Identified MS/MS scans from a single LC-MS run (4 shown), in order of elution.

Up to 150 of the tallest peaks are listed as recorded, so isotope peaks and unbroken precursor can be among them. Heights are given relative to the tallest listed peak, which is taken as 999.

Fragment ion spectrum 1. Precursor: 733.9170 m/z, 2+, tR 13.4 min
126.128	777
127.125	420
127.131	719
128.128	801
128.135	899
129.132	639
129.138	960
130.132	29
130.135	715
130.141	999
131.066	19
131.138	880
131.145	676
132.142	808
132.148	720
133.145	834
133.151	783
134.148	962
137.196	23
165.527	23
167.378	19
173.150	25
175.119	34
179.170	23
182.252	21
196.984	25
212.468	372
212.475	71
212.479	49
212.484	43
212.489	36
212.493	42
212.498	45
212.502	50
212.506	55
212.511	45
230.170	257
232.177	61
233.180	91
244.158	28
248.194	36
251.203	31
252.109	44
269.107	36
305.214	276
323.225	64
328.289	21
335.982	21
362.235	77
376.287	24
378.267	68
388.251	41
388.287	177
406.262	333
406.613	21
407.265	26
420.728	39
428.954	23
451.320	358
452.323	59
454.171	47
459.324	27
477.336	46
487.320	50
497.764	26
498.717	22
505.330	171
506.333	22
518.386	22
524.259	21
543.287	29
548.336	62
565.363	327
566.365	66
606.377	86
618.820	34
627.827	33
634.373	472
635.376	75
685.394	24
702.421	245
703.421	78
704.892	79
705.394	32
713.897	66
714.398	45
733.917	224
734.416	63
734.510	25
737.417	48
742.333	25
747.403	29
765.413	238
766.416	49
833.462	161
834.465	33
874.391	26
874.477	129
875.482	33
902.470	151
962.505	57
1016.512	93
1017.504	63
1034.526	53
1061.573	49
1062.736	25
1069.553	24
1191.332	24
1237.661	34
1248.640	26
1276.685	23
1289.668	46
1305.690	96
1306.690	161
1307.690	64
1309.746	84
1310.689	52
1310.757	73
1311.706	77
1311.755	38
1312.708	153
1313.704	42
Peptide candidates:
* (tmtpro)-TVEMHNK(tmtpro) | 0.99
Marked peaks: reporter ion = 126.128 | reporter ion = 127.125 | reporter ion = 127.131 | reporter ion = 128.128 | reporter ion = 128.135 | reporter ion = 129.132 | reporter ion = 129.138 | reporter ion = 130.132 | reporter ion = 130.135 | reporter ion = 130.141 | reporter ion = 131.138 | reporter ion = 131.145 | reporter ion = 132.142 | reporter ion = 132.148 | reporter ion = 133.145 | reporter ion = 133.151 | reporter ion = 134.148 | internal-HN = 252.109 | internal-MH = 269.107 | whole tag = 305.214 | a1+ = 378.267 | b1+ = 406.262 | b1+ isotope = 407.265 | y1+ = 451.320 | y1+ isotope = 452.323 | a2+ = 477.336 | b2-H2O+ = 487.320 | b2+ = 505.330 | b2+ isotope = 506.333 | y2-NH3+ = 548.336 | y2+ = 565.363 | y2+ isotope = 566.365 | a3+ = 606.377 | b3+ = 634.373 | b3+ isotope = 635.376 | y3-NH3+ = 685.394 | y3+ = 702.421 | y3+ isotope = 703.421 | precursor++ = 733.917 | precursor++ isotope = 734.416 | a4+ = 737.417 | b4-H2O+ = 747.403 | b4+ = 765.413 | b4+ isotope = 766.416 | y4+ = 833.462 | y4+ isotope = 834.465 | a5+ = 874.477 | a5+ isotope = 875.482 | b5+ = 902.470 | y5+ = 962.505 | b6+ = 1016.512 | y6+ = 1061.573

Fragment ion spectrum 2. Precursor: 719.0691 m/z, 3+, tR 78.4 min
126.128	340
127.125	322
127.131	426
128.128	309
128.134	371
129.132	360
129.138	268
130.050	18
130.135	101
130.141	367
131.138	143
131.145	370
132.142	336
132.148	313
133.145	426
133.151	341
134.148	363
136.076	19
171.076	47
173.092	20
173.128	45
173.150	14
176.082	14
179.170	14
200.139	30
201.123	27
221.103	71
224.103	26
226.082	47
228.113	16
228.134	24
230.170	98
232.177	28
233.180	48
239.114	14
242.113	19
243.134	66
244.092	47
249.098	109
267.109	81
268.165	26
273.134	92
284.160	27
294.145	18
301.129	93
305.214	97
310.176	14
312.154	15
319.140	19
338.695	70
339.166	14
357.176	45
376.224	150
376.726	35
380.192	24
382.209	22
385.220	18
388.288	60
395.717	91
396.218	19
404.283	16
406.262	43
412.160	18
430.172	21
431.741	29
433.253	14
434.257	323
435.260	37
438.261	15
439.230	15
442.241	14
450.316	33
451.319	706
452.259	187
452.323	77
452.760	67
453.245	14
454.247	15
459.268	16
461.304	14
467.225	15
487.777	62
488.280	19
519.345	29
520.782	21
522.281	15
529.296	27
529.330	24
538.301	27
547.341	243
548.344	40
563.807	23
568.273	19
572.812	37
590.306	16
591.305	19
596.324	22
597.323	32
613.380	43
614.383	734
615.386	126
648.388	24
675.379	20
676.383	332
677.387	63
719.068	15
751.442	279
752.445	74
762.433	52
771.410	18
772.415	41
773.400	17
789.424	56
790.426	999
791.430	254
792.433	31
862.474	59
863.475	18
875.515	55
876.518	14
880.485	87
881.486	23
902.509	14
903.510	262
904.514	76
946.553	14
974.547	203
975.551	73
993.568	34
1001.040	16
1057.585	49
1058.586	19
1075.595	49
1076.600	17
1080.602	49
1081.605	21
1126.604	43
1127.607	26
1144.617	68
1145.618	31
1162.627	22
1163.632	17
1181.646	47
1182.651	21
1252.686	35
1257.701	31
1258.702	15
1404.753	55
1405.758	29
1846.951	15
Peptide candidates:
* (tmtpro)-ELENLATSLEHYK(tmtpro) | 0.99
Marked peaks: reporter ion = 126.128 | reporter ion = 127.125 | reporter ion = 127.131 | reporter ion = 128.128 | reporter ion = 128.134 | reporter ion = 129.132 | reporter ion = 129.138 | reporter ion = 130.135 | reporter ion = 130.141 | reporter ion = 131.138 | reporter ion = 131.145 | reporter ion = 132.142 | reporter ion = 132.148 | reporter ion = 133.145 | reporter ion = 133.151 | reporter ion = 134.148 | Y immonium = 136.076 | internal-AT = 173.092 | internal-SL-CO = 173.128 | internal-NL-CO = 200.139 | internal-SL = 201.123 | internal-EN-H2O = 226.082 | internal-NL = 228.134 | internal-EH-CO = 239.114 | internal-LE = 243.134 | internal-EN = 244.092 | internal-EH-H2O = 249.098 | internal-EH = 267.109 | internal-HY-CO = 273.134 | internal-HY = 301.129 | whole tag = 305.214 | internal-LEN-H2O = 339.166 | internal-LEN = 357.176 | y3++ = 376.224 | y3++ isotope = 376.726 | internal-LEH = 380.192 | a1+ = 406.262 | internal-EHY-H2O = 412.160 | internal-EHY = 430.172 | y4-H2O++ = 431.741 | b1+ = 434.257 | b1+ isotope = 435.260 | y1+ = 451.319 | y1+ isotope = 452.323 | internal-SLEH = 467.225 | a2+ = 519.345 | b2-H2O+ = 529.330 | b2+ = 547.341 | b2+ isotope = 548.344 | y2+ = 614.383 | y2+ isotope = 615.386 | a3+ = 648.388 | b3+ = 676.383 | b3+ isotope = 677.387 | precursor+++ = 719.068 | y3+ = 751.442 | y3+ isotope = 752.445 | a4+ = 762.433 | b11++ = 771.410 | b4-H2O+ = 772.415 | b4-NH3+ = 773.400 | b4+ = 790.426 | b4+ isotope = 791.430 | b4+ 2nd isotope = 792.433 | y4-H2O+ = 862.474 | y4-H2O+ isotope = 863.475 | a5+ = 875.515 | a5+ isotope = 876.518 | y4+ = 880.485 | y4+ isotope = 881.486 | b5+ = 903.510 | b5+ isotope = 904.514 | a6+ = 946.553 | b6+ = 974.547 | b6+ isotope = 975.551 | y5+ = 993.568 | b7-H2O+ = 1057.585 | b7-H2O+ isotope = 1058.586 | b7+ = 1075.595 | b7+ isotope = 1076.600 | y6+ = 1080.602 | y6+ isotope = 1081.605 | b8-H2O+ = 1144.617 | b8-H2O+ isotope = 1145.618 | b8+ = 1162.627 | b8+ isotope = 1163.632 | y7+ = 1181.646 | y7+ isotope = 1182.651 | y8+ = 1252.686 | b9-H2O+ = 1257.701 | b9-H2O+ isotope = 1258.702 | b10+ = 1404.753 | b10+ isotope = 1405.758

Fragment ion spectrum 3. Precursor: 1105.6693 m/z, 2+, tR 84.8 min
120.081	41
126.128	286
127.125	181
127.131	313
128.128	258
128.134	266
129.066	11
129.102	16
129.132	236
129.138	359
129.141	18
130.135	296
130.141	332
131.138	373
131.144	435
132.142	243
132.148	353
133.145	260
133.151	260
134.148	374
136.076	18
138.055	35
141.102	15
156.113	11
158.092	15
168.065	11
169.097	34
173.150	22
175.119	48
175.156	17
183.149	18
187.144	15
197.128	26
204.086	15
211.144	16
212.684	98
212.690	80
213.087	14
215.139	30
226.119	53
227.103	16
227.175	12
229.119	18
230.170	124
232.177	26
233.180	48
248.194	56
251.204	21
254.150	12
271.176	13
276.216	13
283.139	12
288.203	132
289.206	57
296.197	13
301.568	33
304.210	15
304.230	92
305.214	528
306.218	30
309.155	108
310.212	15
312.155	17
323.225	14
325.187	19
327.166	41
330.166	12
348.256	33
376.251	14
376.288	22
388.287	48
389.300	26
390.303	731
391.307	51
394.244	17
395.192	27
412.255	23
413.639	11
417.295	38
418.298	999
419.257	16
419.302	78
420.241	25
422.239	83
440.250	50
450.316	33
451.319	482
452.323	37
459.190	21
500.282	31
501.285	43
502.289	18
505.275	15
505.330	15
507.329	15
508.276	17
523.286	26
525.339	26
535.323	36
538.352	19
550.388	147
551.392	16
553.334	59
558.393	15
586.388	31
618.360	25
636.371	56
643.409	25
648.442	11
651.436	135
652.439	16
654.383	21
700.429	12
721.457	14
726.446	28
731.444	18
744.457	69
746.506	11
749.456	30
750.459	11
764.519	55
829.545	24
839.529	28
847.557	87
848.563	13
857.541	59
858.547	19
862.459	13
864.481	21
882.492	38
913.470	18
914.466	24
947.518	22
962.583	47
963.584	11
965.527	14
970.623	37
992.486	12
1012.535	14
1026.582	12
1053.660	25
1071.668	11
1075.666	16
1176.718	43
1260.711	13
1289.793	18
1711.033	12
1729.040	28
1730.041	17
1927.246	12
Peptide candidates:
* (tmtpro)-IPAGTILTLDM(ox)LTVK(tmtpro) | 0.99
Marked peaks: reporter ion = 126.128 | reporter ion = 127.125 | reporter ion = 127.131 | reporter ion = 128.128 | reporter ion = 128.134 | internal-AG = 129.066 | reporter ion = 129.132 | reporter ion = 129.138 | reporter ion = 129.141 | reporter ion = 130.135 | reporter ion = 130.141 | reporter ion = 131.138 | reporter ion = 131.144 | reporter ion = 132.142 | reporter ion = 132.148 | reporter ion = 133.145 | reporter ion = 133.151 | reporter ion = 134.148 | internal-PA-CO = 141.102 | internal-PA = 169.097 | internal-TI-CO = 187.144 | internal-TI-H2O = 197.128 | internal-TI = 215.139 | internal-PAG = 226.119 | internal-IL = 227.175 | internal-LD = 229.119 | whole tag = 305.214 | whole tag isotope = 306.218 | internal-TLD-H2O = 312.155 | internal-PAGT = 327.166 | internal-TLD = 330.166 | a1+ = 390.303 | a1+ isotope = 391.307 | b1+ = 418.298 | b1+ isotope = 419.302 | internal-PAGTI = 440.250 | y1+ = 451.319 | y1+ isotope = 452.323 | y2+ = 550.388 | y2+ isotope = 551.392 | internal-PAGTIL = 553.334 | a3+ = 558.393 | b3+ = 586.388 | b4+ = 643.409 | y3+ = 651.436 | y3+ isotope = 652.439 | b5-H2O+ = 726.446 | b5+ = 744.457 | y4-H2O+ = 746.506 | y4+ = 764.519 | a6+ = 829.545 | b6-H2O+ = 839.529 | y5-CH4SO+ = 847.557 | y5-CH4SO+ isotope = 848.563 | b6+ = 857.541 | b6+ isotope = 858.547 | y6-CH4SO+ = 962.583 | y6-CH4SO+ isotope = 963.584 | b7+ = 970.623 | y6+ = 1026.582 | b8-H2O+ = 1053.660 | b8+ = 1071.668 | y7-CH4SO+ = 1075.666 | y8-CH4SO+ = 1176.718 | y9-CH4SO+ = 1289.793 | y14-CH4SO+ = 1729.040 | y14-CH4SO+ isotope = 1730.041

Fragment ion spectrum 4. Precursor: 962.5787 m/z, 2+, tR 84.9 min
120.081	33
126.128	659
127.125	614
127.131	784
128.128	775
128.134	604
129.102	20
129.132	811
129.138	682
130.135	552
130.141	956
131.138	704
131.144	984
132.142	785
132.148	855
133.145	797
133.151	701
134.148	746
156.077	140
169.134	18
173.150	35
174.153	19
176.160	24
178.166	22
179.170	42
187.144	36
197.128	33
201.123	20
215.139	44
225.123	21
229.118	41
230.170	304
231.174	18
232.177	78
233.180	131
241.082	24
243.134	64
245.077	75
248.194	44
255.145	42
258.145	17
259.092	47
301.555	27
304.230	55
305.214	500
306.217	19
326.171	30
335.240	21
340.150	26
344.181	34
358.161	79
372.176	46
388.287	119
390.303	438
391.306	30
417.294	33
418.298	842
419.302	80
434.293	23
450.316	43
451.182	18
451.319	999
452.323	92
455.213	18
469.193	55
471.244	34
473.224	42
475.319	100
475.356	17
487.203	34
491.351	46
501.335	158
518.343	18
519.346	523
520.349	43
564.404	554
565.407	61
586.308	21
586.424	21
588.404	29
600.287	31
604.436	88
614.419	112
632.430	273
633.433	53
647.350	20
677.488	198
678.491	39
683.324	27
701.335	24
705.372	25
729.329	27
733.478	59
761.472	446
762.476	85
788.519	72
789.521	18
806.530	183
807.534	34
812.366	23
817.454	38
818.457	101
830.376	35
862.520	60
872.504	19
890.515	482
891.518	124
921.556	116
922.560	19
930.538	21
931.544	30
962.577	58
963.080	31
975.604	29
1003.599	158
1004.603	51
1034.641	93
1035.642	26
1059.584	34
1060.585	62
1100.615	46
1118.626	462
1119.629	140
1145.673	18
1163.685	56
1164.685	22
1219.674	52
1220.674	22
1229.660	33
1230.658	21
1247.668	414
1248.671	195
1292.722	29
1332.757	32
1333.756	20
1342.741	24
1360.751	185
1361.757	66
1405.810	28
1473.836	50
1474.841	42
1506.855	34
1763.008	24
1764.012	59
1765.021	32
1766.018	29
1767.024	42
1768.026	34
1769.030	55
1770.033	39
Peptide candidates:
* (tmtpro)-LTLEELDEIIK(tmtpro) | 0.99
Marked peaks: reporter ion = 126.128 | reporter ion = 127.125 | reporter ion = 127.131 | reporter ion = 128.128 | reporter ion = 128.134 | reporter ion = 129.132 | reporter ion = 129.138 | reporter ion = 130.135 | reporter ion = 130.141 | reporter ion = 131.138 | reporter ion = 131.144 | reporter ion = 132.142 | reporter ion = 132.148 | reporter ion = 133.145 | reporter ion = 133.151 | reporter ion = 134.148 | internal-TL-CO = 187.144 | internal-TL-H2O = 197.128 | internal-LD-CO = 201.123 | internal-TL = 215.139 | internal-LE-H2O = 225.123 | internal-LD = 229.118 | internal-EE-H2O = 241.082 | internal-LE = 243.134 | internal-DE = 245.077 | internal-EE = 259.092 | whole tag = 305.214 | whole tag isotope = 306.217 | internal-TLE-H2O = 326.171 | internal-ELD-H2O = 340.150 | internal-TLE = 344.181 | internal-ELD = 358.161 | internal-LEE = 372.176 | a1+ = 390.303 | a1+ isotope = 391.306 | b1+ = 418.298 | b1+ isotope = 419.302 | y1-NH3+ = 434.293 | y1+ = 451.319 | y1+ isotope = 452.323 | internal-LDEI = 471.244 | internal-TLEE = 473.224 | internal-EELD = 487.203 | a2+ = 491.351 | b2-H2O+ = 501.335 | b2+ = 519.346 | b2+ isotope = 520.349 | y2+ = 564.404 | y2+ isotope = 565.407 | a3+ = 604.436 | b3-H2O+ = 614.419 | b3+ = 632.430 | b3+ isotope = 633.433 | y3+ = 677.488 | y3+ isotope = 678.491 | a4+ = 733.478 | b4+ = 761.472 | b4+ isotope = 762.476 | y4-H2O+ = 788.519 | y4-H2O+ isotope = 789.521 | y4+ = 806.530 | y4+ isotope = 807.534 | a5+ = 862.520 | b5-H2O+ = 872.504 | b5+ = 890.515 | b5+ isotope = 891.518 | y5+ = 921.556 | y5+ isotope = 922.560 | precursor++ = 962.577 | precursor++ isotope = 963.080 | a6+ = 975.604 | b6+ = 1003.599 | b6+ isotope = 1004.603 | y6+ = 1034.641 | y6+ isotope = 1035.642 | b7-H2O+ = 1100.615 | b7+ = 1118.626 | b7+ isotope = 1119.629 | y7-H2O+ = 1145.673 | y7+ = 1163.685 | y7+ isotope = 1164.685 | a8+ = 1219.674 | a8+ isotope = 1220.674 | b8-H2O+ = 1229.660 | b8-H2O+ isotope = 1230.658 | b8+ = 1247.668 | b8+ isotope = 1248.671 | y8+ = 1292.722 | a9+ = 1332.757 | a9+ isotope = 1333.756 | b9-H2O+ = 1342.741 | b9+ = 1360.751 | b9+ isotope = 1361.757 | y9+ = 1405.810 | b10+ = 1473.836 | b10+ isotope = 1474.841 | y10+ = 1506.855

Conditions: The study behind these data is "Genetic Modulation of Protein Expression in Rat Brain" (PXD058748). The analysed material came from Rattus norvegicus. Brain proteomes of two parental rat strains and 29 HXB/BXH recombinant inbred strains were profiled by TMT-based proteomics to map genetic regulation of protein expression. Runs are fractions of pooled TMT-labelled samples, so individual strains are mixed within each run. Sample conditions: material: whole brain. The digest was prepared with trypsin. The fragmentation method was HCD, and the measurements were made on Orbitrap Fusion.